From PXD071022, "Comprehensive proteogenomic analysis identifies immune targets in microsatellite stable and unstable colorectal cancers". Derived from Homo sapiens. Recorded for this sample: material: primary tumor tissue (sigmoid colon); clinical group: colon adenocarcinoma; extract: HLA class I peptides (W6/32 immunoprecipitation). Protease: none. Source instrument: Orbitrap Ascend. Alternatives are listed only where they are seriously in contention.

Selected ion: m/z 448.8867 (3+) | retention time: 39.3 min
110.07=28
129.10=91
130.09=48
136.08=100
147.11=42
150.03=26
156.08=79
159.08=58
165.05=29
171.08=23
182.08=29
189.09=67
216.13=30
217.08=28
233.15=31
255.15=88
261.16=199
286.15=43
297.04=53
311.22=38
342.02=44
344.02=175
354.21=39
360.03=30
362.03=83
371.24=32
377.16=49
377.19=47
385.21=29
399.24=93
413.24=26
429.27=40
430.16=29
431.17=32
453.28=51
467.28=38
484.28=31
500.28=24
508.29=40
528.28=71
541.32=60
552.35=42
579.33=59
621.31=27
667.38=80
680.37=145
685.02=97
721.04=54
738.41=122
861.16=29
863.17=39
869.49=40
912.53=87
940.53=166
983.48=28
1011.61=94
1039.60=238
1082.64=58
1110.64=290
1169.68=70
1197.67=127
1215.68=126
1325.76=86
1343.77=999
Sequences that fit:
* RELEESKYQY, probability 90%
Modified residues: none
Elemental formula: C59H89N15O21
Calculated mass: 1343.6357 Da
Precursor mass error: +1.9 ppm
Intensity explained: 7%
Bonds covered: 4 of 9
Taxon: Homo sapiens
Precursor neutral mass: 1343.638 Da
Residues the ladder does not order: R1-E2, E5-Q9
Labelled peaks:
182.08	y1
286.15	b2
399.24	b3
528.28	b4
371.24	a3
500.28	a4
136.08	immonium Y
Probable second peptide in the scan: SAADVVVVH, charge 2, m/z 448.75; its peaks: y1 156.08, b2 159.08, y2 255.15, y3 354.21, y4 453.28, y5 552.35, y6 667.38, y7 738.41